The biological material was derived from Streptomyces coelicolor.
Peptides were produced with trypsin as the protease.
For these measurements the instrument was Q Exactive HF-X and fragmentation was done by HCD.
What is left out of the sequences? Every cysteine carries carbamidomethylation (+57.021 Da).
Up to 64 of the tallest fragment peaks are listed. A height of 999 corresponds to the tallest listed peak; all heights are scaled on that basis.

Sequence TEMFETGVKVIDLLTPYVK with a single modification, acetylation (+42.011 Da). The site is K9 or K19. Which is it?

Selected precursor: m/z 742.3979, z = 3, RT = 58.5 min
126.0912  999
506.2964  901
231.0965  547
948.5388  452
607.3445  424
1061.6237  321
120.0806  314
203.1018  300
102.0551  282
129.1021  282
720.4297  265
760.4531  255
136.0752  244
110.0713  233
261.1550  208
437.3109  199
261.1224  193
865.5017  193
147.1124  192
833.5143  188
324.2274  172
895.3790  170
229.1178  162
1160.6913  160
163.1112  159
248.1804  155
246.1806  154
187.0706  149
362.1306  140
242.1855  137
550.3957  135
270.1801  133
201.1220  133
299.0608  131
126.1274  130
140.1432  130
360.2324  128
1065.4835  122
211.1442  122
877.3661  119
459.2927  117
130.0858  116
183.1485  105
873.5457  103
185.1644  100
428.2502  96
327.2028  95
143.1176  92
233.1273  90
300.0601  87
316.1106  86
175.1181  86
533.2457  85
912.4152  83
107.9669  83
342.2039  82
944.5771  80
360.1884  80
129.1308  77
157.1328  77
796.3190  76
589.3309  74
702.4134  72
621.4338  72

K9 carries the modification: TEMFETGVK(ac)VIDLLTPYVK. The ion evidence from y4+ at 506.2964, y5+ at 607.3445 and y8+ at 948.5388 matches a modified K9 and not a modification on K19.

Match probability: 99%
Annotated peaks:
  102.0551 imm(E)
  120.0806 imm(F)
  126.0912 imm(K(ac)-NH3)
  129.1021 y1-H2O+
  130.0858 y1-NH3+
  136.0752 imm(Y)
  143.1176 imm(K(ac))
  147.1124 y1+
  201.1220 int ID-CO
  203.1018 a2+
  229.1178 int ID
  231.0965 b2+
  233.1273 int PY-CO
  242.1855 int VK(ac)-CO
  246.1806 y2+
  261.1224 int PY
  270.1801 int VK(ac)
  327.2028 int GVK(ac)
  342.2039 int IDL
  360.1884 int PYV
  428.2502 int TGVK(ac)
  506.2964 y4+
  533.2457 b9++
  589.3309 y5-H2O+
  607.3445 y5+
  702.4134 y6-H2O+
  720.4297 y6+
  796.3190 b7+
  833.5143 y7+
  877.3661 b8-H2O+
  895.3790 b8+
  948.5388 y8+
  1061.6237 y9+
  1065.4835 b9+
  1160.6913 y10+